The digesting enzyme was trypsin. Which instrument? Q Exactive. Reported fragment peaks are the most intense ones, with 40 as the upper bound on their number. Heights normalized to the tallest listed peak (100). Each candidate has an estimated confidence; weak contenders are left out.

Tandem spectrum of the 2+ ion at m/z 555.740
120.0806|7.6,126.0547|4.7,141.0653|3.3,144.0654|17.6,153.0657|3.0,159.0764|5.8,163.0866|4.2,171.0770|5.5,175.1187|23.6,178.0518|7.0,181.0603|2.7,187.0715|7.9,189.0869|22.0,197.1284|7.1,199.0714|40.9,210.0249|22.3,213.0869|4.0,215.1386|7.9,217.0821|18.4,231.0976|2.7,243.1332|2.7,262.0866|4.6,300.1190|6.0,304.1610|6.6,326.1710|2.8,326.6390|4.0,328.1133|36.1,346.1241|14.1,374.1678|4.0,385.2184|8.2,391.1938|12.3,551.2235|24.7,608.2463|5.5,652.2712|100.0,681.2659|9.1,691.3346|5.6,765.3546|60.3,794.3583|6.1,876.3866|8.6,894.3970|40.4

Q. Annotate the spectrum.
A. 175.1187 (y_1), 304.1610 (y_2), 391.1938 (y_3), 551.2235 (y_4), 652.2712 (y_5), 326.6390 (y_5^2), 765.3546 (y_6), 894.3970 (y_7), 217.0821 (b_2), 346.1241 (b_3), 374.1678 (y_3-NH3), 876.3866 (y_7-H2O), 199.0714 (b_2-H2O), 328.1133 (b_3-H2O), 189.0869 (a_2), 197.1284 (internal IT-H2O), 213.0869 (internal TE-H2O), 215.1386 (internal IT), 231.0976 (internal TE), 243.1332 (internal EI), 262.0866 (internal TC[Carbamidomethyl])

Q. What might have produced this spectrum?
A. DTEITC[Carbamidomethyl]SER
Confidence: 0.99

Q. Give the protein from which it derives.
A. Epithelial cell adhesion molecule (EPCAM, P16422), residues 130 to 138.

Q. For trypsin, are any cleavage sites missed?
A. No.

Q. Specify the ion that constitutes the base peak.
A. It is y_5 at m/z 652.2712: the last 5 residues (TCSER), charge 1+.

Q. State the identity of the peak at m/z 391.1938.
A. The peak at m/z 391.1938 comes from y_3, that is, the last 3 residues (SER), charge 1+.